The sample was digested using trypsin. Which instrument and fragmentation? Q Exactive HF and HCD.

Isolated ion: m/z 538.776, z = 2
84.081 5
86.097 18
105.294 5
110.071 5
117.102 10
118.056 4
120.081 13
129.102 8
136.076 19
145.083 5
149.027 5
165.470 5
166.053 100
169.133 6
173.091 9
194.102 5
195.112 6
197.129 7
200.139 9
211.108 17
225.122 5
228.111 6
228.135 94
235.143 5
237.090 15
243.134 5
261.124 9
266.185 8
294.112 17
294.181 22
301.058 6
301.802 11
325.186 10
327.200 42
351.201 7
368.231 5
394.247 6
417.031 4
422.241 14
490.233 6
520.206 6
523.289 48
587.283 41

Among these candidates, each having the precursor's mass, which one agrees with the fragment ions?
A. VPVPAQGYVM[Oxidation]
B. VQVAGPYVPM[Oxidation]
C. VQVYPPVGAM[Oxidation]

C; VQVYPPVGAM[Oxidation]. The counts of b and y ions that match are 2 for A, 3 for B and 7 for C.

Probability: 99%
Annotated peaks:
136.08,imm Y
166.05,y_1
169.13,internal PV-CO
173.09,y_2-CH4SO
195.11,internal PP
197.13,internal PV
200.14,a_2
211.11,b_2-NH3
228.14,b_2
237.09,y_2
261.12,internal YP
294.11,y_3
294.18,internal PPV
325.19,internal PVGA
327.20,b_3
351.20,internal PPVG
422.24,internal PPVGA
490.23,y_5
523.29,y_6-CH4SO
587.28,y_6